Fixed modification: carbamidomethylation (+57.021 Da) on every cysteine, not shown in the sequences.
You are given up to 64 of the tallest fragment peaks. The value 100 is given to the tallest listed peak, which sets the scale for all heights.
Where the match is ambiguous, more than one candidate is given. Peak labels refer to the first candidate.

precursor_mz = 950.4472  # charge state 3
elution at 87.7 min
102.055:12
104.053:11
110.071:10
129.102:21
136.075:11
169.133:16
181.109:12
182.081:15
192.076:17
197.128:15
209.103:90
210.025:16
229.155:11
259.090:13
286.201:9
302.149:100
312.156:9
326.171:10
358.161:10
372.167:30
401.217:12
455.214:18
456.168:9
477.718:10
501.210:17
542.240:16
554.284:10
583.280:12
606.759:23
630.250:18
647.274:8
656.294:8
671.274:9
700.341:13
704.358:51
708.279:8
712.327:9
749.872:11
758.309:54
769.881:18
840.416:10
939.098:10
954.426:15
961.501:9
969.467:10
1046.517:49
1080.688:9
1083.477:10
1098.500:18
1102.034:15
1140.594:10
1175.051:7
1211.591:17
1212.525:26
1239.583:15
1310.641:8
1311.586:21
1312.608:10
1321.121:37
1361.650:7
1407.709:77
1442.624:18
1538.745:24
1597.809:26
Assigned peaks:
| m/z | ion |
|---|---|
| 182.081 | y1 +Y |
| 583.280 | y5 |
| 712.327 | y6 +E |
| 840.416 | y7 +K |
| 969.467 | y8 +E |
| 1098.500 | y9 +E |
| 1211.591 | y10 +L |
| 1310.641 | y11 +V |
| 1407.709 | y12 +P |
| 704.358 | y12 2+ |
| 1538.745 | y13 +M |
| 769.881 | y13 2+ |
| 1046.517 | y18 2+ |
| 1175.051 | y20 2+ +EQ |
| 1239.583 | y21 2+ +E |
| 1321.121 | y22 2+ +Y |
| 209.103 | b2 +AH |
| 372.167 | b3 +Y |
| 501.210 | b4 +E |
| 630.250 | b5 +E |
| 758.309 | b6 +Q |
| 954.426 | b8 +PV |
| 477.718 | b8 2+ |
| 1083.477 | b9 +E |
| 542.240 | b9 2+ |
| 1212.525 | b10 +E |
| 606.759 | b10 2+ |
| 1311.586 | b11 +V |
| 656.294 | b11 2+ |
| 1442.624 | b12 +M |
| 1102.034 | y19-NH3 2+ |
| 1312.608 | y22-NH3 2+ |
| 181.109 | a2 |
| 169.133 | internal PV-CO |
| 197.128 | internal PV |
| 259.090 | internal EE |
| 326.171 | internal PVE |
| 358.161 | internal VEE |
| 455.214 | internal PVEE |
| 554.284 | internal PVEEV |
| 102.055 | immonium E |
| 104.053 | immonium M |
| 110.071 | immonium H |
| 136.075 | immonium Y |
Peptide candidates:
* AHYEEQPVEEVMPVLEEKERSASY [0.99]
Explained intensity: 74%
Bond coverage: 18 of 23
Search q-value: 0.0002
Species: Homo sapiens

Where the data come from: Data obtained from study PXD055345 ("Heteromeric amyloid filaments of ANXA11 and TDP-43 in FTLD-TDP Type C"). organism=Homo sapiens. Sample conditions: material: prefrontal cortex, sarkosyl-insoluble filament extract; clinical group: FTLD-TDP type C; extract: sarkosyl-insoluble, chymotrypsin digest; fraction: 1. Protease used: chymotrypsin. Data were collected with HCD fragmentation on Q Exactive Plus.